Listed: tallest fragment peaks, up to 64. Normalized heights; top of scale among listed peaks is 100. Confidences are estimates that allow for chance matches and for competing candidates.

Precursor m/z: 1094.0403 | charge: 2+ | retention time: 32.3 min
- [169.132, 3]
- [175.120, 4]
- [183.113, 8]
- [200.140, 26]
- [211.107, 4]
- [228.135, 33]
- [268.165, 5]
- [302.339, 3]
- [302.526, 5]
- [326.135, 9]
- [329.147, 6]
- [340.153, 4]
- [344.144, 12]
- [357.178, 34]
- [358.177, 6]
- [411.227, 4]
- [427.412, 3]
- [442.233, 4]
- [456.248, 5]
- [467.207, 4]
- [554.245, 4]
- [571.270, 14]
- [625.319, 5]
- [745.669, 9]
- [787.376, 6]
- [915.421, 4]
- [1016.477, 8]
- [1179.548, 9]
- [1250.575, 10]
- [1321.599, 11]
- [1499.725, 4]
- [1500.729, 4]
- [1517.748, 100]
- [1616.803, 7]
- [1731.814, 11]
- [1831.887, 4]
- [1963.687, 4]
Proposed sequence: NIEVDVPVAAYTQGTYYQR
How sure: high, 99%
Runners-up: none found
Mods: none; Molecular formula: C98H147N25O32; Monoisotopic mass: 2186.0644 Da; Explained intensity: 84%; Backbone bonds with an ion: 12 of 18; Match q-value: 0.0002; Source protein: Inner membrane complex protein 20 (BN1205_019390, B9Q6D5); Organism: Toxoplasma gondii; Precursor neutral mass: 2186.066 Da; Stretches of unproven order: N1-I2, P7-V8, G14-Q18
Ion assignments: 175.12 y1, 787.38 y6, 915.42 y7, 1016.48 y8, 1179.55 y9, 1250.58 y10, 1321.60 y11, 1517.75 y13, 1616.80 y14, 1731.81 y15, 228.14 b2, 357.18 b3, 456.25 b4, 571.27 b5, 1499.73 y13-18, 1500.73 y13-17, 211.11 b2-17, 340.15 b3-17, 554.25 b5-17, 200.14 a2, 268.17 PVA internal, 326.14 EVD-18 internal, 344.14 EVD internal, 411.23 VDVP internal

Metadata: The sample comes from Toxoplasma gondii RH. The enzyme used for digestion was trypsin. Instrument: Q Exactive HF; fragmentation: HCD.